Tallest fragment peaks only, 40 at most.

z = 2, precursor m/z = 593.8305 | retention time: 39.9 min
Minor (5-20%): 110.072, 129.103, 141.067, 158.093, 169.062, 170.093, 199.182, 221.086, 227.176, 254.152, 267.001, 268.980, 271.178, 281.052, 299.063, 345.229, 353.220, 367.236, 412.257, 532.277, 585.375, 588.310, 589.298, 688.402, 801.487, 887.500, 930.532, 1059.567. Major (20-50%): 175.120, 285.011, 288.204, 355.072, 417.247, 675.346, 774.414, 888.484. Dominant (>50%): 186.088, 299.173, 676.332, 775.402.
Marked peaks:
y1 175.120
y2 288.204
y3 417.247
y4 532.277
y5 589.298
y6 676.332
y7 775.402
y8 888.484
b2 186.088
b3 299.173
b4 412.257
b2-NH3 169.062
a2 158.093
a3 271.178
internal IL-CO 199.182
internal IL 227.176
Leading candidate: ANILVSGN[Deamidated]EIR (90%)
PTMs: deamidation on N8
Mass error: +9.3 ppm
Matched intensity: 60%
Bond coverage: 9 of 10
From protein: Protein O-linked-mannose beta-1,4-N-acetylglucosaminyltransferase 2 (POMGNT2, Q8NAT1)
Protein positions: 255-265
Taxon: Homo sapiens
Neutral mass: 1185.646 Da
Residues whose order the peaks leave open: A1-N2

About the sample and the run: The sample under study is from Homo sapiens. The peptides come from proteins digested with trypsin. Precursors were fragmented using HCD.